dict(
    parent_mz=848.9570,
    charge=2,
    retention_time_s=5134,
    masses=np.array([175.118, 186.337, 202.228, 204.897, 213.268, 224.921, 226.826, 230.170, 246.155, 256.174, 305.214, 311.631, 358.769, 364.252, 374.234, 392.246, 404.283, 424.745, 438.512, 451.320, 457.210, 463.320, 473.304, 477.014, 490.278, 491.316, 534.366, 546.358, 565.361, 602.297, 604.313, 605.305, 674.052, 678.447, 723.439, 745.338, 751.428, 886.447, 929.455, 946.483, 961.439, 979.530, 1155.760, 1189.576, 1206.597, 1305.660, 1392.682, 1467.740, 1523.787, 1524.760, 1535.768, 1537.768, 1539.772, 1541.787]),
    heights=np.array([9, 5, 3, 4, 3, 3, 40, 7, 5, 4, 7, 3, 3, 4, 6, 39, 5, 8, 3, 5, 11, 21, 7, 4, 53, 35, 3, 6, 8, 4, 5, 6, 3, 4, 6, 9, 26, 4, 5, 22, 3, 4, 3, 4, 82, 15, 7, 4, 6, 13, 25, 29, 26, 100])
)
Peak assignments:
| m/z | ion |
|---|---|
| 175.118 | y(1) +R |
| 246.155 | y(2) +A |
| 490.278 | y(4) +MI |
| 605.305 | y(5) +D |
| 946.483 | y(8) +PML |
| 1206.597 | y(10) +PY |
| 1305.660 | y(11) +V |
| 392.246 | b(1) +(+304.21)-S |
| 491.316 | b(2) +V |
| 751.428 | b(4) +PY |
| 979.530 | b(6) +PM |
| 929.455 | y(8)-NH3 |
| 1189.576 | y(10)-NH3 |
| 473.304 | b(2)-H2O |
| 364.252 | a(1) |
| 463.320 | a(2) |
| 723.439 | a(4) |
| 457.210 | internal-PMLD |
| 602.297 | internal-PYPML |
| 305.214 | whole tag |
Call: (+304.21)-SVPYPMLDMIAR
Match confidence: very high
Modifications: a TMTpro tag on the N-terminus
Chemical formula: C70[13C]7H126N16[15N]2O20S2
Mass error: -1.1 ppm
Backbone bonds with an ion: 8 of 11

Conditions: Protease used: trypsin. Instrument | Orbitrap Fusion Lumos.